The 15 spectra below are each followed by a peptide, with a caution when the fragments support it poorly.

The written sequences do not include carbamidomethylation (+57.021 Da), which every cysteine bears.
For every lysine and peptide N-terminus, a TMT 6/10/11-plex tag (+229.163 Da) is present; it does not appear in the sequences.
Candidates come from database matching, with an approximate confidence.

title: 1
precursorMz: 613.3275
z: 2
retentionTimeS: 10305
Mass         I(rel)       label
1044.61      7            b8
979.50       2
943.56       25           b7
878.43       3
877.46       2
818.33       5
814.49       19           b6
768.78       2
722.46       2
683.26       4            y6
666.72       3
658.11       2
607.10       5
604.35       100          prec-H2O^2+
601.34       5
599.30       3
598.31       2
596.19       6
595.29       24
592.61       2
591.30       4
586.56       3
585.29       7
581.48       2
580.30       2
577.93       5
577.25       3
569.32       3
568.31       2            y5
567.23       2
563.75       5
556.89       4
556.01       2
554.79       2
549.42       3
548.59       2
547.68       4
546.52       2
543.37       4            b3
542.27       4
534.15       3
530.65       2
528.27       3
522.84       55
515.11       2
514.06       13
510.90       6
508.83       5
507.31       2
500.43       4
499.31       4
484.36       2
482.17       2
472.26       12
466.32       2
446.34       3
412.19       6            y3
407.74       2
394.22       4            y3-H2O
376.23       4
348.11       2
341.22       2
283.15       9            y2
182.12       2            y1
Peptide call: LTVDGVETY 99%
Theoretical neutral mass: 1224.6441 Da; Precursor error: -3.0 ppm; Source protein: Phosphatidylinositol 5-phosphate 4-kinase type-2 beta (Pip4k2b, O88377); Residues whose order the peaks leave open: L1-V3, G5-V6

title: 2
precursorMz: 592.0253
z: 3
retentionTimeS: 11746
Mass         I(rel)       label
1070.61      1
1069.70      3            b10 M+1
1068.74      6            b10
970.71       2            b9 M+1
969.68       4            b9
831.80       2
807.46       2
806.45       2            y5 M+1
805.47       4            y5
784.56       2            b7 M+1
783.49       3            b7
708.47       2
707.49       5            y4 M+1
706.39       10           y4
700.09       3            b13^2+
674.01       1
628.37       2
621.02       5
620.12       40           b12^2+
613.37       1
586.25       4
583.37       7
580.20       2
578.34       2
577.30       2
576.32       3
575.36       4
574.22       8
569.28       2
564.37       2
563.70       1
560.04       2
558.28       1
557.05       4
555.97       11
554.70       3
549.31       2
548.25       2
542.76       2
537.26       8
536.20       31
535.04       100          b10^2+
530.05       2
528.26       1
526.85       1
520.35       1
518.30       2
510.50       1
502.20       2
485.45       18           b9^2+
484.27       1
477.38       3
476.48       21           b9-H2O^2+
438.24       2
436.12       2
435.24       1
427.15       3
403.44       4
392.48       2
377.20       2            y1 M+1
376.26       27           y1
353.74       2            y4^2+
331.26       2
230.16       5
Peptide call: GLGGVGLSVVIGCK 90%
Theoretical neutral mass: 1773.0588 Da; Precursor error: -2.7 ppm; Residues whose order the peaks leave open: G1-L7, S8-V9, I11-G12

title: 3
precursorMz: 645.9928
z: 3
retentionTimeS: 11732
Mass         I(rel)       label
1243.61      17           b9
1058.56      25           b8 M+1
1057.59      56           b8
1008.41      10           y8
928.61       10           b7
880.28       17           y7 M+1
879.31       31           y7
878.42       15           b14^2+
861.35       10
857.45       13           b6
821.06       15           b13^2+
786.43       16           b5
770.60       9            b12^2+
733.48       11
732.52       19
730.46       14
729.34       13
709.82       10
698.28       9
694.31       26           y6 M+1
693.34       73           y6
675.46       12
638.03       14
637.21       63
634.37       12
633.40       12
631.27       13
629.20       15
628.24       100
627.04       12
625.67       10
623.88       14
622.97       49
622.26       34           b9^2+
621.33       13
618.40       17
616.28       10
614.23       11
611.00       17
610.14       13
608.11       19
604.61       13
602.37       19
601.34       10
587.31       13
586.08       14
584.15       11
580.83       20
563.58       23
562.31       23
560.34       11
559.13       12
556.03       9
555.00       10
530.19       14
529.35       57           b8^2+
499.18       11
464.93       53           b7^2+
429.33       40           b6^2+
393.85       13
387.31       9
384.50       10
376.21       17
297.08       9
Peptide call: QIDTVAAEWPAQTNY 90%
Theoretical neutral mass: 1934.9577 Da; Precursor error: -0.6 ppm; Source protein: Multifunctional protein CAD (Cad, A0A8I5ZMM2); Residues whose order the peaks leave open: Q1-V5, P10-Q12

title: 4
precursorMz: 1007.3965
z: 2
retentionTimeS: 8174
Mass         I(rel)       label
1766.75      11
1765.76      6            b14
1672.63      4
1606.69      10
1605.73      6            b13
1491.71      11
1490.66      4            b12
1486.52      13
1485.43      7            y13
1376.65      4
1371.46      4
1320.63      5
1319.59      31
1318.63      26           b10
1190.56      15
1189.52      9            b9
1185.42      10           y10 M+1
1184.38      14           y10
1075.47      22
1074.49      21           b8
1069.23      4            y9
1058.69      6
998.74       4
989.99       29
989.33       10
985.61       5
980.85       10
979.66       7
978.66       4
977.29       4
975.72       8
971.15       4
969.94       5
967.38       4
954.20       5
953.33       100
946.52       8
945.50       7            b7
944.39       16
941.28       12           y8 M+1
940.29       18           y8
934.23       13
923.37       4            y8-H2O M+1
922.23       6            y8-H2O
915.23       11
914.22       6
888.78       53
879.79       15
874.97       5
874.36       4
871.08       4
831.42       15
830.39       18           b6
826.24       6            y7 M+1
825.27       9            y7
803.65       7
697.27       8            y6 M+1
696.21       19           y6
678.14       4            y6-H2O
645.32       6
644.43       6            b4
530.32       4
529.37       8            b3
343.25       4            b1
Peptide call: LSVDGEDEDEGDDCTE 99%
Theoretical neutral mass: 2012.7843 Da; Precursor error: -2.9 ppm; Source protein: Eukaryotic translation initiation factor 4B (Eif4b, Q5RKG9); Residues whose order the peaks leave open: S2-V3, G5-E6, G11-D12, T15-E16

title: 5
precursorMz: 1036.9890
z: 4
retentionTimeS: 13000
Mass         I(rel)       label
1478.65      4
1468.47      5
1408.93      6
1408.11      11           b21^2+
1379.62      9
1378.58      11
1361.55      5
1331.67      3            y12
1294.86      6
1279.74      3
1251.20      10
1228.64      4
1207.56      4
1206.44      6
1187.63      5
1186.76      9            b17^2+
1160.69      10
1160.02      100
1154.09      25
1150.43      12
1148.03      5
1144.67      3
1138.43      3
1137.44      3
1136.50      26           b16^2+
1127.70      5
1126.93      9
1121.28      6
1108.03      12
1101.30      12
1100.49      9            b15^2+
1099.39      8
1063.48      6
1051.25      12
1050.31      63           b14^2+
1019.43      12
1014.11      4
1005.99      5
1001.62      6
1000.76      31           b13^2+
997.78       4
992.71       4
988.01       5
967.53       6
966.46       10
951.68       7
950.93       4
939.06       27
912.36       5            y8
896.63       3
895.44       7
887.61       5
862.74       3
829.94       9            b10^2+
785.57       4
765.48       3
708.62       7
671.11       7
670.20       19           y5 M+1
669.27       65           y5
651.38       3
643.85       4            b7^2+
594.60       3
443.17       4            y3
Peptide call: KCDPVEVELEDQVVTATQSNICSGDSGVPETCY 90%
Theoretical neutral mass: 4143.9328 Da; Precursor error: -1.4 ppm; Source protein: Joining chain of multimeric IgA and IgM (Jchain, G3V6G1); Residues whose order the peaks leave open: K1-V7, E8-E10, D11-V13, Q18-I21, C22-D25, S26-V28, P29-E30, T31-Y33

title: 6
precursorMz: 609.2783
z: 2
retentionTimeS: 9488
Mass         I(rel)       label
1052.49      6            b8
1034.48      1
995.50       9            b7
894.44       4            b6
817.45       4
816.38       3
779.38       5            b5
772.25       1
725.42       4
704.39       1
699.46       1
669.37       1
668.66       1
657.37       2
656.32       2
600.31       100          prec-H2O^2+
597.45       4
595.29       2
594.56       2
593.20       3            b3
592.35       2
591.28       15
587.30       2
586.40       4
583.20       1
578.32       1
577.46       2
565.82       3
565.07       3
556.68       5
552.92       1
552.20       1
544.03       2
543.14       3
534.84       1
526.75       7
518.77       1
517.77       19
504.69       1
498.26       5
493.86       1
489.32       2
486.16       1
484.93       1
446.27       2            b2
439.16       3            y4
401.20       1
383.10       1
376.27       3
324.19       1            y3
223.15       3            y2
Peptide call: ESFGEDTGF 99%
Theoretical neutral mass: 1216.5451 Da; Precursor error: -2.5 ppm; Source protein: Cytochrome P450 2D26 (Cyp2d26, P10634); Residues whose order the peaks leave open: E1-S2, G4-E5

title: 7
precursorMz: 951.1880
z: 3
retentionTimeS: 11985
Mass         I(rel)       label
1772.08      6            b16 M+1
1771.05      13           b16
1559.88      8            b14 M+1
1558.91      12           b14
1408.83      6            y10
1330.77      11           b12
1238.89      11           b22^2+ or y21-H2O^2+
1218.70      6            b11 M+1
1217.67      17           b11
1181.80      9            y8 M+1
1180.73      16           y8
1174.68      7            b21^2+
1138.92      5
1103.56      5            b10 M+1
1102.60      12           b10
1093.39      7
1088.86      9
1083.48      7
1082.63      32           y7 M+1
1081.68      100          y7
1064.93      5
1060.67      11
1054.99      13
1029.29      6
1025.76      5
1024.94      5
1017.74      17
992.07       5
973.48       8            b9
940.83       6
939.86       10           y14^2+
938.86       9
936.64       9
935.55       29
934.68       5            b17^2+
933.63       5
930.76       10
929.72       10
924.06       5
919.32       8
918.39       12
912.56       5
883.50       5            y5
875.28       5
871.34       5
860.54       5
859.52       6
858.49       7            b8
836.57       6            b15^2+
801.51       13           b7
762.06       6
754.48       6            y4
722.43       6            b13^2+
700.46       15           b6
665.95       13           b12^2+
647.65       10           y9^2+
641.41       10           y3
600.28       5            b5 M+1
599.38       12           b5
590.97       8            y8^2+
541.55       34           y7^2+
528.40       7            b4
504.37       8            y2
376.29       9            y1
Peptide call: AGGLATTGN(deam)EDILDIVPTEIHQK 95%
Theoretical neutral mass: 2850.5380 Da; Precursor error: +1.4 ppm; Source protein: Fructose-1,6-bisphosphatase 1 (Fbp1, P19112); Residues whose order the peaks leave open: A1-L4

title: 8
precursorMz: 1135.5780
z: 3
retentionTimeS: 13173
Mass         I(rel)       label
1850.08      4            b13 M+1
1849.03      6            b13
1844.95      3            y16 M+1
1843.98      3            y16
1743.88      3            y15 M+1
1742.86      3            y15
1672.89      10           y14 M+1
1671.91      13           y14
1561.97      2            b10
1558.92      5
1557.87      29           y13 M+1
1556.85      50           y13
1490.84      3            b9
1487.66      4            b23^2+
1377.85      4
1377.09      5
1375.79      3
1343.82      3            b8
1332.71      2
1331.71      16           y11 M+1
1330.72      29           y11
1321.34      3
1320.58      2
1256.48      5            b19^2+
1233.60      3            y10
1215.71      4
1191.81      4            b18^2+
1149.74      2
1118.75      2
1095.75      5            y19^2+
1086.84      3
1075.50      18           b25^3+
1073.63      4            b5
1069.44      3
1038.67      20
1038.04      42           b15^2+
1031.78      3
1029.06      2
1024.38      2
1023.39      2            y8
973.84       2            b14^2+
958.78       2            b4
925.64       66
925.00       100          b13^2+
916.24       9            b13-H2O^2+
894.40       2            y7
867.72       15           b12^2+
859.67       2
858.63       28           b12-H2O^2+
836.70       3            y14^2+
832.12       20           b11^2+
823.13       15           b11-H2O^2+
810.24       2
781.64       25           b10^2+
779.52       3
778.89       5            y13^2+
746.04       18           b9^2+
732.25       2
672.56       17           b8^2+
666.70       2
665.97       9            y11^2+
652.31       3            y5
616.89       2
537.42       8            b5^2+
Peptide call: KEIEDAAQFATADPEPPLEELGYHIY 99%
Theoretical neutral mass: 3403.7229 Da; Precursor error: -3.2 ppm; Residues whose order the peaks leave open: K1-E4, P17-L18, E20-L21, G22-Y23, H24-I25

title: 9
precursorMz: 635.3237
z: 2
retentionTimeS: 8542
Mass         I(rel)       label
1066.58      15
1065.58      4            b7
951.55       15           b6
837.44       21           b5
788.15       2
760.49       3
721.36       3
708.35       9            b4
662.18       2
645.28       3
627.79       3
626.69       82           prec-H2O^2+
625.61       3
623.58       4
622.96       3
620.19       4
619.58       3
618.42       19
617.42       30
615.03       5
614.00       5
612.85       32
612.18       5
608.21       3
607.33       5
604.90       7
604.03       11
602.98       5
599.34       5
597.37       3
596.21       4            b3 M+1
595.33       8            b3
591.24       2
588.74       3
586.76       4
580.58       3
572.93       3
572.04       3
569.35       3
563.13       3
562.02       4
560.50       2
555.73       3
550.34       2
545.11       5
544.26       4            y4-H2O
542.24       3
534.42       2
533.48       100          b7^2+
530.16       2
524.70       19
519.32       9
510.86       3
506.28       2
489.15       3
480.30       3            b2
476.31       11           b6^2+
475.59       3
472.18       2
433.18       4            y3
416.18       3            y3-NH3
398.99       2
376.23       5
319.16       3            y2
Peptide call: HLDLENNW 99%
Theoretical neutral mass: 1268.6352 Da; Precursor error: -1.9 ppm; Source protein: Adenosine kinase (Adk, Q64640); Residues whose order the peaks leave open: H1-L2

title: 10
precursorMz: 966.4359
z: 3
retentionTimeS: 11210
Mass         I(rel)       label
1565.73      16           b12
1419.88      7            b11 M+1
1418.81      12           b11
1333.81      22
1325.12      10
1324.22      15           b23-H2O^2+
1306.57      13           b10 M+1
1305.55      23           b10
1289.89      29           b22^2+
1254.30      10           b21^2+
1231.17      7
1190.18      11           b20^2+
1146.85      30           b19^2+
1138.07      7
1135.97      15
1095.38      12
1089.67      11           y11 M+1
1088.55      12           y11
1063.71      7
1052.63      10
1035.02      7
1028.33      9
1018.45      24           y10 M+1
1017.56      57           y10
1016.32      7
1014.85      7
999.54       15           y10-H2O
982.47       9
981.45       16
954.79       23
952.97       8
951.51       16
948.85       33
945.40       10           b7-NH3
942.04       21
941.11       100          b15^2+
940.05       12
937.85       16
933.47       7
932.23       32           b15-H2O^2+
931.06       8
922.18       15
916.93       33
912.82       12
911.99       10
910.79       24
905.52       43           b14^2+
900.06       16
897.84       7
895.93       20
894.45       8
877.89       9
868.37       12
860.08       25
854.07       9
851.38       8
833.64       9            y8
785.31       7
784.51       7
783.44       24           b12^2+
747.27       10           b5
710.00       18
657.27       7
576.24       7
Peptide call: SGEDESQEDVLM(ox)DEAPSNLSQASTL 90%
Theoretical neutral mass: 2896.2971 Da; Precursor error: -3.9 ppm; Residues whose order the peaks leave open: S1-E5, S6-V10, D13-E14, P16-S17, N18-L19, S23-L25

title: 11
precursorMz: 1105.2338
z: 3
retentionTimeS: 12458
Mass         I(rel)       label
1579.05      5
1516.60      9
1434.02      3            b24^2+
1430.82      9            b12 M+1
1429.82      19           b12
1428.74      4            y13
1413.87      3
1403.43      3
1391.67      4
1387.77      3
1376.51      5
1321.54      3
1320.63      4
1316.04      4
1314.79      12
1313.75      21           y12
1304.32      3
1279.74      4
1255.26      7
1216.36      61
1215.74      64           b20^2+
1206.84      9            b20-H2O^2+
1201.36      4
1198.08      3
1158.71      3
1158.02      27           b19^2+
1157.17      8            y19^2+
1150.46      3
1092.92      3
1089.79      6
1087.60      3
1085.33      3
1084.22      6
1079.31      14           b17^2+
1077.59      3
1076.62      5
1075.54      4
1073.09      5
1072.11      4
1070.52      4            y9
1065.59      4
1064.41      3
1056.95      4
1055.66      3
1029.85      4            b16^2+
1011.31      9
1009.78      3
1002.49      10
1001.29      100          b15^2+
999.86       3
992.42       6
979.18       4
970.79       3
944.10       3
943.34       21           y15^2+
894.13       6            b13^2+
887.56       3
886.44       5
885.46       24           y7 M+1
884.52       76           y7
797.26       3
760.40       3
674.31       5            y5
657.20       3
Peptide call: TSNTN(-nh3)GVDTVLDKVDGVSADPIPESWR 50%; else TSN(-nh3)TNGVDTVLDKVDGVSADPIPESWR 20%

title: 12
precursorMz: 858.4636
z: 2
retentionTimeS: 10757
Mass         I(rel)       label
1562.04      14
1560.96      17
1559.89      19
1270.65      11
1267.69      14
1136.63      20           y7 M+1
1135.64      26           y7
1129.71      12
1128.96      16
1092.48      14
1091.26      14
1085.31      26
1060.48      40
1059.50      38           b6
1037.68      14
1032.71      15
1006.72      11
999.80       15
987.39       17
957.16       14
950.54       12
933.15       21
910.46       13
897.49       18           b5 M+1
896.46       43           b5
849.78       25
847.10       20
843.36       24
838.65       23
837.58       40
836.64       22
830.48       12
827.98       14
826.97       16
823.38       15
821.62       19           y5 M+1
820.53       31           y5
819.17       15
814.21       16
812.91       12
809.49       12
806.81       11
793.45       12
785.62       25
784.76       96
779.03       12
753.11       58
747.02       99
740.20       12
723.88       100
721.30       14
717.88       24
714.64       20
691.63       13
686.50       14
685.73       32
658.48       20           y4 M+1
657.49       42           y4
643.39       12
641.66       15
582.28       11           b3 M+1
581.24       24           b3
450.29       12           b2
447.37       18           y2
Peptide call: GYMWEYPIAK 60%

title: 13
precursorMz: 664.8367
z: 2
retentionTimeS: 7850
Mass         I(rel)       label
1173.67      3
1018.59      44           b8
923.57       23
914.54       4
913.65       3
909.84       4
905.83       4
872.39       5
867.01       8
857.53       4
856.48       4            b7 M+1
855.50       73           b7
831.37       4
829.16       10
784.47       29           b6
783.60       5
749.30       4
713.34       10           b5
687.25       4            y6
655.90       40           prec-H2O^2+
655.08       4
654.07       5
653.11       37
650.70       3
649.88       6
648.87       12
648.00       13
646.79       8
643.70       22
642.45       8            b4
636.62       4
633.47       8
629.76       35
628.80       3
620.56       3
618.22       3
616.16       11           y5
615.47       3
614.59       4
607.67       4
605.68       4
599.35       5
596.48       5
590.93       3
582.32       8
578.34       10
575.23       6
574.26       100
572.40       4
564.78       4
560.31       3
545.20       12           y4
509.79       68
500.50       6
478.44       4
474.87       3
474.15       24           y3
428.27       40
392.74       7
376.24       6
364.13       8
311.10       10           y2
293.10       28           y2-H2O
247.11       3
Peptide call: VNAQAAAYEY 99%
Theoretical neutral mass: 1327.6611 Da; Precursor error: -1.7 ppm; Source protein: COP9 signalosome complex subunit 5 (Cops5, F7EUU4); Residues whose order the peaks leave open: V1-Q4, E9-Y10

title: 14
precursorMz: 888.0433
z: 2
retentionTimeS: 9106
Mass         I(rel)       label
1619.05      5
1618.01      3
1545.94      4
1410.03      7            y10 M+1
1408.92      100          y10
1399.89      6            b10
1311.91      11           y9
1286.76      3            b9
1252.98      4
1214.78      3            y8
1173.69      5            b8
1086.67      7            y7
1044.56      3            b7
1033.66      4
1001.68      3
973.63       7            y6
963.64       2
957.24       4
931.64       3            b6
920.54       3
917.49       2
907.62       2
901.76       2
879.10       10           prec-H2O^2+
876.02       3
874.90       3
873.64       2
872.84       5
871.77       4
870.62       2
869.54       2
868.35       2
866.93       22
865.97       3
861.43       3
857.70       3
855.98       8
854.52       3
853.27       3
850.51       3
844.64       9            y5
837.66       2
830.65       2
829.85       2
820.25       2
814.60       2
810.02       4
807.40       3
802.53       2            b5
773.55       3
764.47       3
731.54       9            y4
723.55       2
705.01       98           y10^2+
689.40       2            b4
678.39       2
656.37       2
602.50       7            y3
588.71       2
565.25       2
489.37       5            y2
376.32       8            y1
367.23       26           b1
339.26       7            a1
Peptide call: HPPQIEIELLK 99%
Theoretical neutral mass: 1774.0759 Da; Precursor error: -2.1 ppm; Source protein: Beta-2-microglobulin (B2m, P07151); Residues whose order the peaks leave open: none

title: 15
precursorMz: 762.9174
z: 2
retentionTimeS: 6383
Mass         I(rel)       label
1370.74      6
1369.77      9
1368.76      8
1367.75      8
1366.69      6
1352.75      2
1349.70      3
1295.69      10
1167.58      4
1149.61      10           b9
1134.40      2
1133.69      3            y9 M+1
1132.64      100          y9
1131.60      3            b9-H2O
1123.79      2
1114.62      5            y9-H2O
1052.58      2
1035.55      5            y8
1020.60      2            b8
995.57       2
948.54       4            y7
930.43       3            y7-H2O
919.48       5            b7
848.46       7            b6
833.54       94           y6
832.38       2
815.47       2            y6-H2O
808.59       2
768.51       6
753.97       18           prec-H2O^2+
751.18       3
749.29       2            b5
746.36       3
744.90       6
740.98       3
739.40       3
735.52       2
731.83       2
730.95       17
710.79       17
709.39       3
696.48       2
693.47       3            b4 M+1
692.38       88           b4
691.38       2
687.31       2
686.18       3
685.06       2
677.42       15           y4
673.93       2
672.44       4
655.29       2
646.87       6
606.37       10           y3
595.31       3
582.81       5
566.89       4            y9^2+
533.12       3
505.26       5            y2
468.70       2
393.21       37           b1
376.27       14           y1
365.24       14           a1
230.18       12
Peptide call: YPSDGVATEK 99%
Theoretical neutral mass: 1523.8237 Da; Precursor error: -2.3 ppm; Source protein: Transketolase (Tkt, P50137); Residues whose order the peaks leave open: none

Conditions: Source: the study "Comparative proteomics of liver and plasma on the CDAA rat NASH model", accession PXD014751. Taxon: Rattus norvegicus. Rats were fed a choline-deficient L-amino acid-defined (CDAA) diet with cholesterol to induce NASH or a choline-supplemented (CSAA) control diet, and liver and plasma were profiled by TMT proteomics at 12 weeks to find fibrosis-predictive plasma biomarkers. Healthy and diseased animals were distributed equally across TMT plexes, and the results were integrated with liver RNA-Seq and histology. Proteolysis: trypsin. Spectra were acquired by CID fragmentation; the instrument was Orbitrap Fusion Lumos. Low-resolution MS/MS; allow 0.5 m/z on fragment masses.